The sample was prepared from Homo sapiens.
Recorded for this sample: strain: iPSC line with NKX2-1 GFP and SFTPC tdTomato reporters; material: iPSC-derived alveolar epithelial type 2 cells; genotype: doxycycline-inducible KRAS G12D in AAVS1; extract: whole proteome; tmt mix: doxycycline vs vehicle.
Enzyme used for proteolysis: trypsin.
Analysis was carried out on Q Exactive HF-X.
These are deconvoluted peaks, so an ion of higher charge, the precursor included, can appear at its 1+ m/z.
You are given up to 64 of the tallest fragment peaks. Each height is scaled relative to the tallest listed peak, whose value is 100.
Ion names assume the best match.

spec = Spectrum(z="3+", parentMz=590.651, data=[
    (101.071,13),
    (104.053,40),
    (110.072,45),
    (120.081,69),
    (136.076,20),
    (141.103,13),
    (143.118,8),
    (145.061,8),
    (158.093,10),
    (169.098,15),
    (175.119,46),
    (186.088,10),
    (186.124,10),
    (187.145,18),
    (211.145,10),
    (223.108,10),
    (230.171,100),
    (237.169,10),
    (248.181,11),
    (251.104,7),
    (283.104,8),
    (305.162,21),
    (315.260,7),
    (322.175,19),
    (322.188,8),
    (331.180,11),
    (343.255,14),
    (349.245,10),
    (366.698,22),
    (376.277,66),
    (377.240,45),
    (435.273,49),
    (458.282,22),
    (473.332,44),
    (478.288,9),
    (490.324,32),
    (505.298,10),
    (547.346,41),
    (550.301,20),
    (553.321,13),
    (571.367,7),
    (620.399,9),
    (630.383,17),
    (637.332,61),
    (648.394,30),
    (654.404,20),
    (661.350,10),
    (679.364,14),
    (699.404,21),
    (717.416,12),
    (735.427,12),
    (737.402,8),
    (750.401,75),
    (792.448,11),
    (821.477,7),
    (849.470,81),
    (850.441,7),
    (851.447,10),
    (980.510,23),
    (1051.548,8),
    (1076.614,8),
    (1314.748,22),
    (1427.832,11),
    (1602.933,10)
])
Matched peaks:
  175.119 y1
  322.188 y2
  435.273 y3
  550.301 y4
  637.332 y5
  850.441 y7
  377.240 b1
  490.324 b2
  547.346 b3
  648.394 b4
  735.427 b5
  792.448 b6
  158.093 y1-NH3
  305.162 y2-NH3
  630.383 b4-H2O
  717.416 b5-H2O
  349.245 a1
  620.399 a4
  101.071 imm(Q)
  120.081 imm(F)
  230.171 whole tag
Call: (tmt)-FLGTSGQNVSDIFR (firm)
Mods: a TMT 6/10/11-plex tag on the N-terminus
Chemical formula: C76[13C]4H125N20[15N]O24
Backbone bonds with an ion: 12 of 13
Protein match: DNA polymerase delta subunit 2 (POLD2, P49005)
Protein positions: 341-354
Protein's organism: Homo sapiens
Observed mass: 1768.931 Da